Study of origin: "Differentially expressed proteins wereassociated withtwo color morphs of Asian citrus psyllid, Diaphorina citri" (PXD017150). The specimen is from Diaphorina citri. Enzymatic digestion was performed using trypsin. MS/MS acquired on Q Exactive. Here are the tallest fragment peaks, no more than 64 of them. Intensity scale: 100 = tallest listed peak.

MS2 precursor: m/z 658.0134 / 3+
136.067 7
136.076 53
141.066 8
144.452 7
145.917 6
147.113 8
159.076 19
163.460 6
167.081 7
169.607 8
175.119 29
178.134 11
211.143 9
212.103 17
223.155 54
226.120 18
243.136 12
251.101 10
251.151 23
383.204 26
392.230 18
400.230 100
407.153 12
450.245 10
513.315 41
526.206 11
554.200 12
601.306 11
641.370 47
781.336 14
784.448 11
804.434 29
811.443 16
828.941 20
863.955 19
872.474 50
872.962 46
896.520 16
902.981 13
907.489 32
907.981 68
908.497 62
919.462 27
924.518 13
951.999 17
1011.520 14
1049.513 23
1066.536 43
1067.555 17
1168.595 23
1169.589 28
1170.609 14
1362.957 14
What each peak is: y1+ (175.119), y3+ (400.230), y4+ (513.315), y5+ (641.370), y6+ (804.434), y7+ (919.462), y15++ (907.489), b2+ (159.076), b6+ (601.306), b8+ (811.443), b9+ (924.518), b11+ (1168.595), y3-NH3+ (383.204), b2-H2O+ (141.066), b3-H2O+ (212.103), int PI (211.143), int PQ (226.120), int IE (243.136), int DYQ (407.153), Y immonium (136.076), b11+ 13C (1169.589)
Call: ASASQRPIIEDYQLPQR - very strong
Modified residues: none
Theoretical neutral mass: 1971.0174 Da
Precursor mass error: +0.5 ppm
Backbone bonds with an ion: 10 of 16
Protein's organism: Diaphorina citri